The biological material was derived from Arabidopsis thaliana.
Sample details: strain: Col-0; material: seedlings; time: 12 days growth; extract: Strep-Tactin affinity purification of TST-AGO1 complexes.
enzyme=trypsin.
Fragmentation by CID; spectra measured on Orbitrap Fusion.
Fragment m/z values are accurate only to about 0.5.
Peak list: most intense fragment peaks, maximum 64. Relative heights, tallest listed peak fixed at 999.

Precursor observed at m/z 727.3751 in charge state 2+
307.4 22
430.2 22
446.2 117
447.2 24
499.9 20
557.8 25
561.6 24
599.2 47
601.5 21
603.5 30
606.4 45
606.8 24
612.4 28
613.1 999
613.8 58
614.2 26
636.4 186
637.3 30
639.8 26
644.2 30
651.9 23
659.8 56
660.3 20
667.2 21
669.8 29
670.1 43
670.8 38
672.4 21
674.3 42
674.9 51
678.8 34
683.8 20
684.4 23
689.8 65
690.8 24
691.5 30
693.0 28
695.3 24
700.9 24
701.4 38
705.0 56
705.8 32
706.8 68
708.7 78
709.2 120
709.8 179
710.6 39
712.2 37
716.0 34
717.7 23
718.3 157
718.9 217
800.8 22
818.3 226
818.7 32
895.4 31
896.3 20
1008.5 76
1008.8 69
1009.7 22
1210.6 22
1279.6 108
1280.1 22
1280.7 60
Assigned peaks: 636.4 y5, 895.4 y8, 1008.5 y9, 1210.6 y11, 446.2 b4, 818.3 b8, 1279.6 b12, 599.2 b6-NH3, 718.3 prec-H2O^2+, 447.2 b4 isotope, 637.3 y5 isotope, 896.3 y8 isotope
Assignment: SRSDLGSDLYGKR
Certainty: 99%
Modified residues: none | Elemental formula: C60H100N20O22 | Error: +2.4 ppm | Explained intensity: 25% | Backbone bonds with an ion: 5 of 12 | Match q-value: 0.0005 | Order not fixed by the main ion series: S1-R2, S3-D4, G6-D8, L9-K12